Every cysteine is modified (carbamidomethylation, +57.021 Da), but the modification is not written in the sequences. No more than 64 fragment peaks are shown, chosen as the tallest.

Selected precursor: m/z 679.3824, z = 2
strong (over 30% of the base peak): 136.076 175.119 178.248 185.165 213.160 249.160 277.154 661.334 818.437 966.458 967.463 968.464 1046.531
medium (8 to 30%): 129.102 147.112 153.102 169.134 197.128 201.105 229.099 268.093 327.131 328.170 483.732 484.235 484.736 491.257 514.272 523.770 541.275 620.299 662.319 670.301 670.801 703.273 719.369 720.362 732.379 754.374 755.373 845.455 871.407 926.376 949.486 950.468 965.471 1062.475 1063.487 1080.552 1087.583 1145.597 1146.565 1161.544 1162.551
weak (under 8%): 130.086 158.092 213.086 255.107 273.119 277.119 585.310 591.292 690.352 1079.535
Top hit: VLVPMVVEQTSR - almost certain, 99%
Modified residues: none; Elemental formula: C59H104N16O18S; Calculated monoisotopic mass: 1356.7435 Da; Matched intensity: 29%; Backbone bonds with an ion: 8 of 11; Measured neutral mass: 1356.750 Da
Ion assignments:
y1-17 158.092
y1 175.119
a2 185.165
b2 213.160
int VPM 328.170
y4 491.257
y9(2+) 523.770
y5 620.299
y6 719.369
y7 818.437
y8 949.486
y9 1046.531
y10 1145.597

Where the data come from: Organism(s): Moorella thermoacetica ATCC 39073. Proteomics of the Moorella thermoacetica-CdS photosynthetic biohybrid system, aiming to clarify electron transport, CO2 fixation and energy production. Sample details: strain: ATCC 39073. Protease used: trypsin. The spectra come from Orbitrap Fusion Lumos, and fragmentation was by HCD.